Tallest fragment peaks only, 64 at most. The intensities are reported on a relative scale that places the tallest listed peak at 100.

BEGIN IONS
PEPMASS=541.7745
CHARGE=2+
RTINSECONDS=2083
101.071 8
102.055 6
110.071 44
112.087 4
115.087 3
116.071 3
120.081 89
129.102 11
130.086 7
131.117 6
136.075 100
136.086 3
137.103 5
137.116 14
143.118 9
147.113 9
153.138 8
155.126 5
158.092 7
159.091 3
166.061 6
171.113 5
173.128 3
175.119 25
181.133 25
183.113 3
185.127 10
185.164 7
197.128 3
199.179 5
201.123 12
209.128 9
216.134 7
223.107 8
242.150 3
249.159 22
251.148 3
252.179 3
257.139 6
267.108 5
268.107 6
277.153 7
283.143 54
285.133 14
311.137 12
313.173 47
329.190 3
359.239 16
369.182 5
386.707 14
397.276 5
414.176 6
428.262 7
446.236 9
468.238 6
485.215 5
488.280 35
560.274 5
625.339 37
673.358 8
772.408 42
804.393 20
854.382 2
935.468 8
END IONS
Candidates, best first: {"FYFHEALR": "high, 99%"}
Modified residues: none | Chemical formula: C53H71N13O12 | Precursor mass error: -0.1 ppm | Observed mass: 1081.534 Da | Order not shown by the fragments: A6-L7
Peak annotations: 102.06 immonium E, 110.07 immonium H, 112.09 immonium R-17, 120.08 immonium F, 136.08 immonium Y, 158.09 y1-17, 175.12 y1, 185.13 internal AL, 257.14 internal FH-28, 267.11 internal HE, 283.14 a2, 285.13 internal FH, 311.14 b2, 313.17 y5^2, 359.24 y3, 386.71 y6^2, 414.18 internal FHE, 468.24 y7^2, 485.22 internal FHEA, 488.28 y4, 625.34 y5, 772.41 y6, 935.47 y7

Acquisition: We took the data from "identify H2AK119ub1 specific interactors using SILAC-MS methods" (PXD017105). The sample derives from Homo sapiens. Sample conditions: strain: HEK293T; material: nuclear extract pull-down; extract: mononucleosome pull-down, in-gel digest; bait: H2AK119ub1 mononucleosome and unmodified H2A mononucleosome mixed. Digested with trypsin. Fragmentation was carried out by HCD, with Q Exactive as the instrument.